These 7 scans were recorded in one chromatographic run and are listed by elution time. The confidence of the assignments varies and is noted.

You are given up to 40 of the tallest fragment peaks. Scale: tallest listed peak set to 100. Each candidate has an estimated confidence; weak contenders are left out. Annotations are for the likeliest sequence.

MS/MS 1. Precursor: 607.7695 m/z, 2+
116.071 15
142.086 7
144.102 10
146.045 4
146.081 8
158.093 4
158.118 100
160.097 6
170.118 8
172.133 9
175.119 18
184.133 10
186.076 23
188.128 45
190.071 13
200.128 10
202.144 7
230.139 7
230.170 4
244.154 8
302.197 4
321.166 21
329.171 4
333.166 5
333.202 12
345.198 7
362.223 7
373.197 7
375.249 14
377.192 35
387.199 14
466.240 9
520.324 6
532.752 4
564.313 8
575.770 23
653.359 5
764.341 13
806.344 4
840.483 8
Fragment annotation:
175.119: y1 +R
345.198: b1 +[TMT6plex]-D
764.341: b4 +W[Trp->Kynurenin]ND
158.093: y1-17
387.199: y3-64
806.344: y6-64
575.770: precursor-64^2
230.170: tag ion
Potential peptides:
* [TMT6plex]-DW[Trp->Kynurenin]NDM[Oxidation]ER [low]

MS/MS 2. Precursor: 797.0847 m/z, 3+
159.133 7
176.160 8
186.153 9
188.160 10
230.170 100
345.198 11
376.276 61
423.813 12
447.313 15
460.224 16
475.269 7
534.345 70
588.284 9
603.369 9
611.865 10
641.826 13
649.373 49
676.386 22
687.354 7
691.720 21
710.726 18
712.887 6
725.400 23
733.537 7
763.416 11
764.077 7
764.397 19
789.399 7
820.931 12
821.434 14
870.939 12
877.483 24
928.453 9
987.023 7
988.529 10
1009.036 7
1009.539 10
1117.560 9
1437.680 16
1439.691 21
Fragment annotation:
376.276: y1 +K[TMT6plex]
447.313: y2 +A
534.345: y3 +S
649.373: y4 +D
764.397: y5 +D
877.483: y6 +L
345.198: b1 +[TMT6plex]-D
641.826: b8^2
870.939: b12^2
928.453: b13^2 +D
230.170: tag ion
Potential peptides:
* [TMT6plex]-DTPPK[Succinyl]REEMVLDDSAK[TMT6plex] [medium]

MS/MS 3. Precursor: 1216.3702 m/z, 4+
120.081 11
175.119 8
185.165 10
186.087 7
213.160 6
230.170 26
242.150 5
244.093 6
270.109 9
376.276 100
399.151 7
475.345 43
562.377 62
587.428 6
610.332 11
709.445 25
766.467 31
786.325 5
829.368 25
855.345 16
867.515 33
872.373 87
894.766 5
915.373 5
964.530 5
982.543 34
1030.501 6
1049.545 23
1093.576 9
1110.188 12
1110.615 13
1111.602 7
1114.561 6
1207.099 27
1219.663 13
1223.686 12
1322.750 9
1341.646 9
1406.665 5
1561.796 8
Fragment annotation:
376.276: y1 +K[TMT6plex]
475.345: y2 +V
562.377: y3 +S
709.445: y4 +F
766.467: y5 +G
867.515: y6 +T
982.543: y7 +D
1223.686: y9 +IQ
1322.750: y10 +V
587.428: b1 +[TMT6plex]-K[TMT6plex]
1219.663: b7
610.332: b7^2
1049.545: b15^2
1207.099: b18^2 +EGE
1341.646: b21^2 +PGD
894.766: b21^3
964.530: y7-18
1093.576: y8-17
185.165: VI-28 internal
186.087: GQ internal
213.160: VI internal
242.150: IQ internal
244.093: EN internal
270.109: PGD internal
399.151: EPGD internal
120.081: imm. F
230.170: tag ion
Potential peptides:
* [TMT6plex]-K[TMT6plex]EEGTSEPPRENGLDEGEPGDETTGQEVIVIQDTGFSVK[TMT6plex] picked at isotope +1 [fairly high]
Elemental formula: C199[13C]12H337N50[15N]3O77
Backbone bonds with an ion: 14 of 38
Source protein: Clustered mitochondria protein homolog (Cluh, Q5SW19)

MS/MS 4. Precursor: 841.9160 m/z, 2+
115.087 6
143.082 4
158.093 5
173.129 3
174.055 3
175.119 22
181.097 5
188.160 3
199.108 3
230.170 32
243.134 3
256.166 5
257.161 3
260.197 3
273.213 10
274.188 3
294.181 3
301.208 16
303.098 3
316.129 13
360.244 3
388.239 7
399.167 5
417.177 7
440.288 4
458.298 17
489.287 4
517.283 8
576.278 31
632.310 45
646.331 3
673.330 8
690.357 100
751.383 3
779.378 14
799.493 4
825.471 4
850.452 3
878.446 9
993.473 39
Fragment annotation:
175.119: y1 +R
274.188: y2 +V
690.357: y5 +PW[Dioxidation]T
301.208: b1 +[TMT6plex]-A
388.239: b2 +S
517.283: b3 +E
632.310: b4 +D
779.378: b5 +F
878.446: b6 +V
993.473: b7 +D
158.093: y1-17
257.161: y2-17
576.278: y4-17
673.330: y5-17
273.213: a1
360.244: a2
489.287: a3
751.383: a5
850.452: a6
316.129: PW[Dioxidation] internal
399.167: PW[Dioxidation]T-18 internal
417.177: PW[Dioxidation]T internal
230.170: tag ion
Potential peptides:
* [TMT6plex]-ASEDFVDPW[Dioxidation]TVR [fairly high]
Elemental formula: C72[13C]4H112N17[15N]O25
Precursor error: +1.4 ppm
Backbone bonds with an ion: 9 of 11
Source protein: Tryptophan--tRNA ligase, cytoplasmic (Wars1, P32921)

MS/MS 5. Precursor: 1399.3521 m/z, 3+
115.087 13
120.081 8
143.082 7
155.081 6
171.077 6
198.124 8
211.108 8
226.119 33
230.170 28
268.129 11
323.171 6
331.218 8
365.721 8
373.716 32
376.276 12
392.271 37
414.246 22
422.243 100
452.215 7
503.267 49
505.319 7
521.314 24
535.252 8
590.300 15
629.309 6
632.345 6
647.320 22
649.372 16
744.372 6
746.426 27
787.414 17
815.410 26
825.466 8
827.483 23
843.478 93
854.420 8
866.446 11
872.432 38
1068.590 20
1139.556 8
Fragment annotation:
376.276: y1 +K[TMT6plex]
505.319: y2 +E
746.426: y4 +P[Oxidation]Q
373.716: y4^2
843.478: y5 +P
422.243: y5^2
1068.590: y7 +PQ
331.218: b1 +[TMT6plex]-T
503.267: b3 +GD
590.300: b4 +S
647.320: b5 +G
744.372: b6 +P
815.410: b7 +A
872.432: b8 +G
825.466: y5-18
629.309: b5-18
854.420: b8-18
787.414: a7
143.082: P[Oxidation]G-28 internal
155.081: GP internal
171.077: P[Oxidation]G internal
198.124: PQ-28 internal
211.108: PP[Oxidation] internal
226.119: PQ internal
268.129: P[Oxidation]GP internal
323.171: PQP internal
452.215: P[Oxidation]GPPS internal
535.252: P[Oxidation]GPP[Oxidation]GP internal
120.081: imm. F
230.170: tag ion
Potential peptides:
* [TMT6plex]-TGDSGPAGTP[Oxidation]GPP[Oxidation]GPP[Oxidation]GP[Oxidation]P[Oxidation]GPPSGGYDFSFLPQPP[Oxidation]QEK[TMT6plex] [very low]
* [TMT6plex]-TGDSGPAGTP[Oxidation]GPP[Oxidation]GPP[Oxidation]GPP[Oxidation]GP[Oxidation]PSGGYDFSFLPQPP[Oxidation]QEK[TMT6plex] [very low]

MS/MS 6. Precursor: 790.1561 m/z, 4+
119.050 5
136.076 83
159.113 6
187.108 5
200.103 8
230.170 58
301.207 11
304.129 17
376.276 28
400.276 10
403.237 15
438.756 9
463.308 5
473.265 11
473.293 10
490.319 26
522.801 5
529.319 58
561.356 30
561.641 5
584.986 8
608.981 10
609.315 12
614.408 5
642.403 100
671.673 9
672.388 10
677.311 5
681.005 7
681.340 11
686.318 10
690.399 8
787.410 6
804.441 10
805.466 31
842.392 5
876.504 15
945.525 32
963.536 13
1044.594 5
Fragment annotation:
376.276: y1 +K[TMT6plex]
490.319: y2 +N
561.356: y3 +A
690.399: y4 +E
804.441: y5 +N
686.318: y10^2
301.207: b1 +[TMT6plex]-A
400.276: b2 +V
529.319: b3 +E
642.403: b4 +I
805.466: b5 +Y
876.504: b6 +A
963.536: b7 +S
473.293: y2-17
672.388: y4-18
787.410: y5-17
677.311: y10-18^2
945.525: b7-18
1044.594: b8-18
614.408: a4
159.113: SV-28 internal
187.108: SV internal
200.103: AQ internal
136.076: imm. Y
230.170: tag ion
Potential peptides:
* [TMT6plex]-AVEIYASVAQLTPVDSEALENEANK[TMT6plex] with a calcium ion in place of two protons (+37.947 Da) (unlocalised) [fairly high]
Source protein: Laminin subunit gamma-1 (Lamc1, P02468)

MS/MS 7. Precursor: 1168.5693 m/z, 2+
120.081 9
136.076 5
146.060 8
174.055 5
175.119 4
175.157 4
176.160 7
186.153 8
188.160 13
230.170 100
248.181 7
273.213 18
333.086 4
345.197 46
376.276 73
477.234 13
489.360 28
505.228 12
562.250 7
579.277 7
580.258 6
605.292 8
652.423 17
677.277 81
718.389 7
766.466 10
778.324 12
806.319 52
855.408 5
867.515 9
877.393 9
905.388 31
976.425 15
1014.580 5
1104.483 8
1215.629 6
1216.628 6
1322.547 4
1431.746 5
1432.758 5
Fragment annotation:
376.276: y1 +K[TMT6plex]
489.360: y2 +L
652.423: y3 +Y
766.466: y4 +N
867.515: y5 +T
1014.580: y6 +F
1431.746: y9 +AQW[Dioxidation]
345.197: b1 +[TMT6plex]-D
505.228: b2 +C[Carbamidomethyl]
562.250: b3 +G
677.277: b4 +D
806.319: b5 +E
905.388: b6 +V
976.425: b7 +A
1104.483: b8 +Q
1322.547: b9 +W[Dioxidation]
1215.629: y7-17
477.234: a2
778.324: a5
877.393: a6
333.086: C[Carbamidomethyl]GD internal
120.081: imm. F
136.076: imm. Y
230.170: tag ion
1216.628: y7-17 iso1
1432.758: y9 iso1
Potential peptides:
* [TMT6plex]-DC[Carbamidomethyl]GDEVAQW[Dioxidation]FTNYLK[TMT6plex] [fairly high]
Elemental formula: C98[13C]8H156N22[15N]2O33S
Precursor error: +1.9 ppm
Backbone bonds with an ion: 14 of 14
Source protein: Mitochondrial amidoxime reducing component 2 (Mtarc2, Q922Q1)

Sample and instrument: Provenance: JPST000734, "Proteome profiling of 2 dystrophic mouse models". Sample species: Mus musculus. Sample details: strain: C57BL/6 background; material: tibialis anterior muscle; health: mixed: healthy and Duchenne muscular dystrophy models; multiplexed genotypes: wild type, mdx, mdx52 (3 mice each); fraction: IEF fraction 14. Protease: trypsin. Data were collected with HCD fragmentation on Q Exactive.